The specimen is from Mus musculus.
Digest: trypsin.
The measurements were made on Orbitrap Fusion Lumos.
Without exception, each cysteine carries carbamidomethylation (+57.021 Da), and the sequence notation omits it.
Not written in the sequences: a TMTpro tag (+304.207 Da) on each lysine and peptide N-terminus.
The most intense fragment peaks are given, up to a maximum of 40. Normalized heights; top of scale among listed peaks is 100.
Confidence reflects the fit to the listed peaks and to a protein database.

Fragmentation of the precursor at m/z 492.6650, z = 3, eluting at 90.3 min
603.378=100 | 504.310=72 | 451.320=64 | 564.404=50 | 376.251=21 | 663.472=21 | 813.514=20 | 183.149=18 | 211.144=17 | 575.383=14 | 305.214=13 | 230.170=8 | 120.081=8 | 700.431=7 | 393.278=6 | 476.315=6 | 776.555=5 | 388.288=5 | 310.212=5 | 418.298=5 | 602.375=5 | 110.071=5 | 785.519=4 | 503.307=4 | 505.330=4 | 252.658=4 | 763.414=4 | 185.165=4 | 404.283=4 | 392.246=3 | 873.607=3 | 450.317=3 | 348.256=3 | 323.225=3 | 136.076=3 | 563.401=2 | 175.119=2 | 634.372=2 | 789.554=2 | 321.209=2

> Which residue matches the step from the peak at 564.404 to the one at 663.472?
Between the peaks lies a gap of 99.068, matching valine (V), for which the residue mass is 99.068.

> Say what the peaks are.
451.320 y1 | 564.404 y2 | 663.472 y3 | 776.555 y4 | 873.607 y5 | 376.251 b1 | 504.310 b2 | 603.378 b3 | 700.431 b4 | 813.514 b5 | 348.256 a1 | 476.315 a2 | 575.383 a3 | 785.519 a5 | 183.149 internal-PL-CO | 211.144 internal-PL | 310.212 internal-VPL | 305.214 cleaved tag

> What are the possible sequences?
AQVPLVIK
Probability correct: 99%

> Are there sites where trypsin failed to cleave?
No, none.

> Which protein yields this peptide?
Cullin-associated NEDD8-dissociated protein 2 (Cand2, Q6ZQ73), residues 431 to 438.